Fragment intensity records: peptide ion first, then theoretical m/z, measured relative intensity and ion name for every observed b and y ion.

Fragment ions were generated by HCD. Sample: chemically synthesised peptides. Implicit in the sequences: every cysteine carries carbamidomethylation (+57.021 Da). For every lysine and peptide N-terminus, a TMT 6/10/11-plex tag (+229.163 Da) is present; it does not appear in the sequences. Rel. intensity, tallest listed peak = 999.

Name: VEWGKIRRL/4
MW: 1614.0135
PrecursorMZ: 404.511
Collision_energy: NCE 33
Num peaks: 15
279.198 20 y4++
288.203 40 y2
324.561 20 y6+++
329.239 350 b1
386.587 999 y7+++
429.601 80 y8+++
443.280 80 b7+++
458.281 869 b2
495.314 20 b8+++
529.824 100 b5++
579.377 30 y7++
586.366 20 b6++
643.898 40 y8++
664.416 10 b7++
701.382 20 b4

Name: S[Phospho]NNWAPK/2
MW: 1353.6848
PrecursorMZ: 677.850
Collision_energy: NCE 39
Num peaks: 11
376.276 190 y1
397.169 60 b1
473.328 999 y2
511.211 10 b2
544.366 210 y3
625.254 40 b3
730.445 40 y4
811.334 30 b4
844.488 20 y5
882.371 20 b5
958.531 20 y6

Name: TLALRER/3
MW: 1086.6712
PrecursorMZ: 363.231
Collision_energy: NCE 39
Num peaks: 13
175.119 949 y1
230.635 20 y3++
304.162 300 y2
322.696 150 y5++
331.218 999 b1
379.238 200 y6++
392.766 100 b5++
444.302 969 b2
460.263 50 y3
515.339 609 b3
573.347 40 y4
644.384 80 y5
757.468 70 y6

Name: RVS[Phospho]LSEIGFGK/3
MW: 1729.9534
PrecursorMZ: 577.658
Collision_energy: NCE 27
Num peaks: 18
290.686 40 y3++
326.673 90 b3++
375.739 40 y5++
376.276 150 y1
383.215 50 b4++
426.731 130 b5++
433.297 400 y2
491.252 519 b6++
547.794 999 b7++
576.305 470 b8++
580.366 330 y3
637.387 939 y4
649.839 310 b9++
678.350 60 b10++
750.471 320 y5
879.514 130 y6
966.546 60 y7
1079.630 30 y8

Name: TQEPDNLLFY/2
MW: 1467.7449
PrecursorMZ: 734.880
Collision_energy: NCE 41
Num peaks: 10
182.081 80 y1
329.150 70 y2
331.218 100 b1
459.276 200 b2
588.319 719 b3
685.372 10 b4
800.399 500 b5
914.442 999 b6
1027.526 220 b7
1140.610 20 b8

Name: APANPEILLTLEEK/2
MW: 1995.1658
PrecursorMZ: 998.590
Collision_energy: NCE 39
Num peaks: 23
301.207 999 b1
376.276 450 y1
398.260 110 b2
469.297 240 b3
505.318 310 y2
583.340 609 b4
634.361 260 y3
680.393 30 b5
707.424 40 y10++
747.445 230 y4
809.435 290 b6
848.493 410 y5
922.520 200 b7
961.577 280 y6
1035.604 140 b8
1074.661 290 y7
1148.688 90 b9
1187.745 100 y8
1249.735 40 b10
1316.787 40 y9
1413.840 220 y10
1598.920 20 y12
1695.973 80 y13

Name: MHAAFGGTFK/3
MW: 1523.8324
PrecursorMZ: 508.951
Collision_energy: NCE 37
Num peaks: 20
249.638 869 b2++
262.176 30 y2++
285.157 999 b3++
320.676 470 b4++
361.211 260 b1
376.276 589 y1
394.210 30 b5++
422.720 80 b6++
451.231 30 b7++
498.270 729 b2
523.344 450 y2
569.307 350 b3
624.392 150 y3
640.344 360 b4
681.413 210 y4
738.435 460 y5
787.412 40 b5
844.434 20 b6
885.503 140 y6
956.540 30 y7

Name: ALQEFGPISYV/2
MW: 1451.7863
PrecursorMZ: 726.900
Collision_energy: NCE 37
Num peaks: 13
118.086 10 y1
281.150 140 y2
301.207 110 b1
368.182 20 y3
414.291 180 b2
542.350 260 b3
578.318 20 y5
671.393 679 b4
818.461 410 b5
875.482 999 b6
972.535 50 b7
1085.619 80 b8
1172.651 40 b9

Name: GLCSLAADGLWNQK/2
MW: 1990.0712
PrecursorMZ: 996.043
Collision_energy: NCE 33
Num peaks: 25
287.192 230 b1
376.276 579 y1
400.276 360 b2
504.334 340 y2
560.306 300 b3
618.377 490 y3
647.338 350 b4
760.422 450 b5
804.457 360 y4
831.460 500 b6
902.497 230 b7
917.541 70 y5
974.562 999 y6
1017.524 939 b8
1074.545 140 b9
1089.589 180 y7
1160.626 210 y8
1187.629 180 b10
1231.663 180 y9
1344.747 60 y10
1373.708 60 b11
1431.779 70 y11
1487.751 50 b12
1591.810 40 y12
1615.810 30 b13

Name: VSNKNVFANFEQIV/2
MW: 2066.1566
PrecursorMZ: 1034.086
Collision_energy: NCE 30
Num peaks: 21
118.086 20 y1
231.170 20 y2
329.239 70 b1
359.229 20 y3
416.271 20 b2
530.314 10 b3
624.379 130 b7++
659.898 140 b8++
716.919 280 b9++
790.453 210 b10++
854.975 609 b11++
887.571 20 b4
919.004 999 b12++
975.546 310 b13++
1001.614 30 b5
1100.683 50 b6
1247.751 40 b7
1318.788 40 b8
1432.831 30 b9
1579.900 10 b10
1708.942 20 b11

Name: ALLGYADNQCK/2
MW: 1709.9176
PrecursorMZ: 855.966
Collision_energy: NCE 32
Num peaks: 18
301.207 390 b1
376.276 999 y1
414.291 500 b2
527.375 380 b3
536.306 190 y2
584.397 210 b4
664.365 90 y3
747.460 170 b5
778.408 470 y4
818.497 90 b6
893.435 150 y5
933.524 330 b7
964.472 230 y6
1127.535 100 y7
1175.626 110 b9
1184.557 460 y8
1297.641 220 y9
1410.725 170 y10

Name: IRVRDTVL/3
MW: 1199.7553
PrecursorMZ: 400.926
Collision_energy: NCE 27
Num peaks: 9
132.102 999 y1
231.170 74 y2
250.181 148 b2++
332.218 74 y3
377.766 111 b4++
435.280 962 b5++
485.803 259 b6++
535.338 370 b7++
702.414 74 y6

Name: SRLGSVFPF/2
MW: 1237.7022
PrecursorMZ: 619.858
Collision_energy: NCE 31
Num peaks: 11
166.086 10 y1
263.139 999 y2
365.724 40 b5++
410.207 110 y3
415.258 140 b6++
473.303 20 b2
488.793 569 b7++
537.319 240 b8++
730.441 30 b5
829.509 220 b6
976.578 599 b7

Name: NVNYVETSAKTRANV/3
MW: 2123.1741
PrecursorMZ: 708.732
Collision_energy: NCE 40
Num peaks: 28
118.086 10 y1
232.129 50 y2
303.166 20 y3
344.213 719 b1
443.282 430 b2
459.267 70 y4
494.809 60 y7++
538.325 70 y8++
557.324 999 b3
560.315 90 y5
588.849 330 y9++
653.370 110 y10++
702.904 80 y11++
720.388 769 b4
782.940 90 b10++
784.436 100 y12++
819.456 320 b5
833.464 110 b11++
841.457 140 y13++
890.991 130 y14++
917.573 50 y6
948.499 290 b6
988.610 60 y7
1075.642 90 y8
1176.690 160 y9
1305.732 210 y10
1404.801 70 y11
1567.864 30 y12